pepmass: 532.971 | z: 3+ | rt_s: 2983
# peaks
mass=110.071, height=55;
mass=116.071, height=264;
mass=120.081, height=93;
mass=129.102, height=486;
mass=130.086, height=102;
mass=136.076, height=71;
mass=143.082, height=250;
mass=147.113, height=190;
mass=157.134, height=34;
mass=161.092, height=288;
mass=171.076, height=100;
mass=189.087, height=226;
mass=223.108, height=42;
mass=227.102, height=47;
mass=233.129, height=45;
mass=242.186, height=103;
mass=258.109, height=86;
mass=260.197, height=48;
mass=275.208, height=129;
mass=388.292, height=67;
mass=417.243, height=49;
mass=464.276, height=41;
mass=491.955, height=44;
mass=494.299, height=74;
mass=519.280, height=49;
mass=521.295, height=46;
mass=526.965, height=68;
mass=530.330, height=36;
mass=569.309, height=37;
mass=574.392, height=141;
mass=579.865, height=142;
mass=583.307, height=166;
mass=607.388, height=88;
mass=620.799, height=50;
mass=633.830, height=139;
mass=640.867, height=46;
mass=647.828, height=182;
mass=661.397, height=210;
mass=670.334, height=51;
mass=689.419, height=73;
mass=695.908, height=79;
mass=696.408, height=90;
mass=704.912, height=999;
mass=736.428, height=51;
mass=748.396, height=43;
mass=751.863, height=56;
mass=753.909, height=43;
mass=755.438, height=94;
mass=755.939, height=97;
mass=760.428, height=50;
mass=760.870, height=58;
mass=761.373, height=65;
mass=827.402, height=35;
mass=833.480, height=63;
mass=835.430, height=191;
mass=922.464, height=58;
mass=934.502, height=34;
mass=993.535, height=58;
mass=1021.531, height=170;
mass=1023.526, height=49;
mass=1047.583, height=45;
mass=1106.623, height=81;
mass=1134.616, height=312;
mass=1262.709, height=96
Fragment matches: 704.912: y12^2, 129.102: y1-H2O, 161.092: a2, 189.087: b2, 661.397: y11^2, 147.113: y1, 579.865: y10^2, 574.392: y5, 275.208: y2, 242.186: int. LK, 130.086: y1-NH3, 171.076: b2-H2O, 755.939: y13^2 iso1, 755.438: y13^2, 696.408: y12-H2O^2 iso1, 258.109: b3-H2O, 695.908: y12-H2O^2, 689.419: y6, 136.076: imm. Y, 526.965: p-H2O^3, 388.292: y3, 530.330: y9^2
Potential peptides:
  STSYVRTLDSVLKK: very strong
PTMs: none
Calculated monoisotopic mass: 1595.8883 Da
Cleavages seen: 10 of 13
Protein match: MAX gene-associated protein (MGA, Q8IWI9)
Position in protein: 861-874
Precursor neutral mass: 1595.891 Da

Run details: Taxon: Homo sapiens. The study identifies SUMO-2 target proteins whose SUMOylation changes under replication stress in human cells. U2OS cells expressing His10-SUMO-2 were treated with hydroxyurea for 0, 2 or 24 hours, with parental U2OS cells as purification control, in five biological replicates; a site-specific approach mapped SUMO-2 acceptor lysines. Conditions of this sample: strain: U2OS; treatment: hydroxyurea; time: 24 h; extract: His10-SUMO-2 conjugate purification (denaturing). The proteins were cleaved with trypsin. Fragmentation: HCD.